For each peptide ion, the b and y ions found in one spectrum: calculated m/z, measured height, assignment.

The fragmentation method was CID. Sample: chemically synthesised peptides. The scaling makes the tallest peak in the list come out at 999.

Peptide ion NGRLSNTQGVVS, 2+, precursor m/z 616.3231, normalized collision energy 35
BEGIN PEAKS
563.802; 999 b(11) 2+
514.268; 490 b(10) 2+
1027.528; 250 b(10)
871.438; 80 b(8)
205.118; 50 y(2)
464.733; 40 b(9) 2+
528.289; 40 b(5)
642.332; 40 b(6)
590.314; 30 y(6)
743.379; 30 b(7)
928.460; 30 b(9)
328.173; 20 b(3)
441.257; 20 b(4)
489.267; 20 y(5)
361.208; 10 y(4)
704.357; 10 y(7)
END PEAKS

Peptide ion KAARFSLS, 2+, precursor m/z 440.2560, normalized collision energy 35
BEGIN PEAKS
387.735; 999 b(7) 2+
751.410; 959 y(7)
680.373; 360 y(6)
774.462; 90 b(7)
219.134; 70 y(2)
427.278; 70 b(4)
331.193; 60 b(6) 2+
661.378; 60 b(6)
609.336; 50 y(5)
200.139; 40 b(2)
376.208; 40 y(7) 2+
574.346; 40 b(5)
340.690; 20 y(6) 2+
271.176; 10 b(3)
287.677; 10 b(5) 2+
END PEAKS

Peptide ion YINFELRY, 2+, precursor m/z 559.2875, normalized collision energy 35
BEGIN PEAKS
841.420; 999 y(6)
936.494; 430 b(7)
468.751; 320 b(7) 2+
277.155; 250 b(2)
727.377; 210 y(5)
580.309; 170 y(4)
451.266; 160 y(3)
182.081; 150 y(1)
391.198; 150 b(3)
338.182; 90 y(2)
538.266; 80 b(4)
667.309; 60 b(5)
477.756; 50 y(7) 2+
421.214; 30 y(6) 2+
780.393; 30 b(6)
954.504; 20 y(7)
END PEAKS

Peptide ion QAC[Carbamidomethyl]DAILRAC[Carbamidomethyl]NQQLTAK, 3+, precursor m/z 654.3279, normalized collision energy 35
BEGIN PEAKS
708.393; 999 y(12) 2+
881.440; 999 y(15) 2+
743.912; 902 y(13) 2+
801.425; 806 y(14) 2+
595.309; 709 y(10) 2+
802.442; 226 y(7)
319.198; 97 y(3)
637.292; 97 b(11) 2+
907.935; 97 b(16) 2+
1033.510; 97 y(9)
432.282; 64 y(4)
560.340; 64 y(5)
916.959; 64 y(16) 2+
962.472; 64 y(8)
218.150; 32 y(2)
481.740; 32 y(8) 2+
688.399; 32 y(6)
872.417; 32 b(15) 2+
END PEAKS

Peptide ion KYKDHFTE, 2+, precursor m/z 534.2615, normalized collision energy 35
BEGIN PEAKS
460.735; 999 b(7) 2+
939.421; 518 y(7)
249.108; 407 y(2)
819.415; 351 b(6)
470.214; 259 y(7) 2+
776.357; 222 y(6)
672.346; 204 b(5)
410.211; 185 b(6) 2+
396.177; 130 y(3)
648.262; 130 y(5)
420.261; 111 b(3)
292.166; 92 b(2)
END PEAKS

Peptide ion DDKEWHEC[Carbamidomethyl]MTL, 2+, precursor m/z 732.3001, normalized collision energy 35
BEGIN PEAKS
666.753; 999 b(10) 2+
674.278; 719 b(5)
617.273; 559 y(9) 2+
790.322; 500 y(6)
811.337; 500 b(6)
653.263; 360 y(5)
940.380; 340 b(7)
616.229; 300 b(9) 2+
976.402; 240 y(7)
1231.451; 210 b(9)
488.199; 190 b(4)
550.709; 150 b(8) 2+
1100.410; 140 b(8)
470.693; 130 b(7) 2+
1105.444; 130 y(8)
524.221; 110 y(4)
233.150; 90 y(2)
1233.539; 70 y(9)
359.156; 50 b(3)
553.226; 50 y(8) 2+
364.190; 40 y(3)
395.665; 20 y(6) 2+
231.061; 10 b(2)
406.172; 10 b(6) 2+
END PEAKS

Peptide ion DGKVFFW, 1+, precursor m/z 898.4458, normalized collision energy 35
BEGIN PEAKS
694.356; 999 b(6)
547.287; 430 b(5)
400.219; 190 b(4)
783.419; 130 y(6)
352.166; 40 y(2)
598.302; 40 y(4)
726.397; 40 y(5)
301.151; 30 b(3)
499.234; 30 y(3)
END PEAKS

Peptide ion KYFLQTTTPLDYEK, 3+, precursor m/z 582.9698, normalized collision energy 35
BEGIN PEAKS
483.743; 999 y(8) 2+
764.383; 793 y(6)
382.695; 618 y(6) 2+
492.263; 227 b(8) 2+
433.219; 206 y(7) 2+
865.430; 206 y(7)
554.246; 124 y(4)
800.898; 124 b(13) 2+
983.520; 124 b(8)
736.377; 113 b(12) 2+
552.318; 93 b(4)
781.424; 82 b(6)
441.740; 72 b(7) 2+
680.377; 72 b(5)
809.904; 72 y(13) 2+
966.478; 72 y(8)
534.266; 51 y(9) 2+
882.472; 51 b(7)
340.692; 41 b(5) 2+
391.216; 41 b(6) 2+
439.234; 41 b(3)
654.845; 41 b(11) 2+
667.330; 41 y(5)
540.790; 31 b(9) 2+
728.372; 31 y(12) 2+
1067.526; 31 y(9)
597.332; 21 b(10) 2+
598.296; 21 y(10) 2+
277.626; 10 y(4) 2+
END PEAKS

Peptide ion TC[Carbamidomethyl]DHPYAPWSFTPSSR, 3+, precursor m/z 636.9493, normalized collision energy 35
BEGIN PEAKS
732.306; 999 b(12) 2+
446.236; 799 y(4)
608.248; 599 b(10) 2+
564.732; 470 b(9) 2+
547.283; 430 y(5)
845.325; 320 b(7)
681.782; 310 b(11) 2+
694.352; 310 y(6)
532.762; 290 y(9) 2+
781.384; 270 y(7)
471.692; 160 b(8) 2+
1128.457; 100 b(9)
698.338; 60 y(12) 2+
223.622; 40 y(4) 2+
349.183; 40 y(3)
391.196; 40 y(7) 2+
514.171; 40 b(4)
568.280; 40 y(10) 2+
1215.489; 40 b(10)
611.224; 30 b(5)
766.868; 30 y(13) 2+
774.288; 30 b(6)
824.381; 30 y(14) 2+
967.463; 30 y(8)
262.086; 20 b(2)
274.145; 20 y(5) 2+
347.680; 20 y(6) 2+
387.647; 20 b(6) 2+
484.235; 20 y(8) 2+
649.812; 20 y(11) 2+
942.377; 20 b(8)
1064.516; 20 y(9)
1362.557; 20 b(11)
377.113; 10 b(3)
1463.605; 10 b(12)
END PEAKS

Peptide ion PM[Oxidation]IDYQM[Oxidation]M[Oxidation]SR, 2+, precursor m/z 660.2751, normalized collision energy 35
BEGIN PEAKS
847.344; 999 y(6)
962.371; 899 y(7)
1075.455; 899 y(8)
473.206; 599 b(4)
611.749; 500 y(9) 2+
245.095; 300 b(2)
358.180; 200 b(3)
409.186; 200 y(3)
556.222; 200 y(4)
636.270; 200 b(5)
684.280; 200 y(5)
538.231; 100 y(8) 2+
END PEAKS